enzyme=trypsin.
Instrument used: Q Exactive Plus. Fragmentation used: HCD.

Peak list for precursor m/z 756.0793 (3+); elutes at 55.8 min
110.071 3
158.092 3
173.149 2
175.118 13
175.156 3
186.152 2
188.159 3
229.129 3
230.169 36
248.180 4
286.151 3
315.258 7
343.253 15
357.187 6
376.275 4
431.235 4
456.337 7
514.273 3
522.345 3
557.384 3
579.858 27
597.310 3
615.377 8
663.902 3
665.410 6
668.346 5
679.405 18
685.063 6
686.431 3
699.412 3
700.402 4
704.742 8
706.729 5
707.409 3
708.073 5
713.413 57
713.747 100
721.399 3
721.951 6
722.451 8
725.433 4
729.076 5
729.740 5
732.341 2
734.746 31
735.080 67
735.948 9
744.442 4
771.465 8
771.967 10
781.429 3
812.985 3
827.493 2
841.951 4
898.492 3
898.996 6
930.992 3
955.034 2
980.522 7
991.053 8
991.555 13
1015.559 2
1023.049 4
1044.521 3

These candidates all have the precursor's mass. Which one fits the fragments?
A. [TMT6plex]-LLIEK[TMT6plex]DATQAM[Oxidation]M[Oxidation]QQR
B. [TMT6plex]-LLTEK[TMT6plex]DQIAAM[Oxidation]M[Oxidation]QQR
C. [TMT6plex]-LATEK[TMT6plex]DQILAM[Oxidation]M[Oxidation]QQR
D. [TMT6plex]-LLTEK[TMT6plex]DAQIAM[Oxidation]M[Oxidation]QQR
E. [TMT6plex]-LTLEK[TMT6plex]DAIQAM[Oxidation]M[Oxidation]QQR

Answer: D
Matched fragment ions of the b and y series: 6 for A, 10 for B, 6 for C, 12 for D and 10 for E.

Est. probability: 99%
Identified fragments:
m/z 175.118: y1
m/z 431.235: y3
m/z 343.253: b1
m/z 456.337: b2
m/z 557.384: b3
m/z 686.431: b4
m/z 522.345: b5++
m/z 579.858: b6++
m/z 615.377: b7++
m/z 679.405: b8++
m/z 735.948: b9++
m/z 771.465: b10++
m/z 158.092: y1-NH3
m/z 286.151: y2-NH3
m/z 514.273: y4-CH4SO
m/z 732.341: y6-CH4SO
m/z 1044.521: y9-CH4SO
m/z 315.258: a1
m/z 734.746: parent-CH4SO+++
m/z 230.169: intact tag
m/z 735.080: parent-CH4SO+++ isotope
m/z 771.967: b10++ isotope